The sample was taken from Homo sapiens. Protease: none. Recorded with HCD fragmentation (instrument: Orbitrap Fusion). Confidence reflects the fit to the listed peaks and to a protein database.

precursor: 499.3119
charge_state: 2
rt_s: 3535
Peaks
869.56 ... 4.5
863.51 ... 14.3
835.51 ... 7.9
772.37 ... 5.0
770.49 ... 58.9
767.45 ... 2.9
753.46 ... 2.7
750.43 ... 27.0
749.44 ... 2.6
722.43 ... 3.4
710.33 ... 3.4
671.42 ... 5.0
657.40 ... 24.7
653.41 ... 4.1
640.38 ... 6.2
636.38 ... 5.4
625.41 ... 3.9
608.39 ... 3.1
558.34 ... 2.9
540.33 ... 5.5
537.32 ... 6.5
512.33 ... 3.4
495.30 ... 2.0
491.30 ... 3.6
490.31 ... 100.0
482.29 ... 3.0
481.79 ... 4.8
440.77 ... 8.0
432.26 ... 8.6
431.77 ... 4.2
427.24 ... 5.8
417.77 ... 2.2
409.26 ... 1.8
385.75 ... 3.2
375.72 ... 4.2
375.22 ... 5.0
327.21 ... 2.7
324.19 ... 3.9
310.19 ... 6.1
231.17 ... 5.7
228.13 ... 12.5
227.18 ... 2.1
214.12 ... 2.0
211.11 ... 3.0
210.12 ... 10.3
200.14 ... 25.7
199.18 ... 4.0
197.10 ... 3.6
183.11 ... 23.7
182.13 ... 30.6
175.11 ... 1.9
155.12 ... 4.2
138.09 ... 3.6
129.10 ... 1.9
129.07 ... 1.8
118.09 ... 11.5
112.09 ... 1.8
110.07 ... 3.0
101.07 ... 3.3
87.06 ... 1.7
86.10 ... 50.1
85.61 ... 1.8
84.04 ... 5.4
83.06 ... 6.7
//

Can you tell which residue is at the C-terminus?
V, valine.

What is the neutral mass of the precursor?
996.609 Da. Working: subtract the proton mass 1.00728 from the m/z, then multiply by 2.

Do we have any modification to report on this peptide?
Nope.

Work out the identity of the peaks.
84.04 [immonium Q-NH3], 86.10 [immonium L/I], 87.06 [immonium N], 101.07 [a1], 112.09 [immonium R-NH3], 118.09 [y1], 200.14 [a2], 210.12 [b2-H2O], 211.11 [b2-NH3], 214.12 [internal-VN], 228.13 [b2], 231.17 [y2], 324.19 [b3-NH3], 327.21 [internal-LGR], 375.22 [b7-H2O²⁺], 375.72 [b7-NH3²⁺], 385.75 [y7²⁺], 427.24 [internal-GRVN], 431.77 [b8-H2O²⁺], 432.26 [b8-NH3²⁺], 440.77 [b8²⁺], 490.31 [precursor-H2O²⁺], 537.32 [b5-NH3], 625.41 [a6], 636.38 [b6-NH3], 640.38 [y6-NH3], 653.41 [b6], 657.40 [y6], 749.44 [b7-H2O], 750.43 [b7-NH3], 753.46 [y7-NH3], 767.45 [b7], 770.49 [y7], 863.51 [b8-NH3], 869.56 [y8]

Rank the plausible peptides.
QVLGRVNLV
ID confidence: confident
Next best: none close

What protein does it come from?
DDB1- and CUL4-associated factor 7 (DCAF7, P61962), residues 154 to 162.

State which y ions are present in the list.
y1, y2, y6, y7 and y8.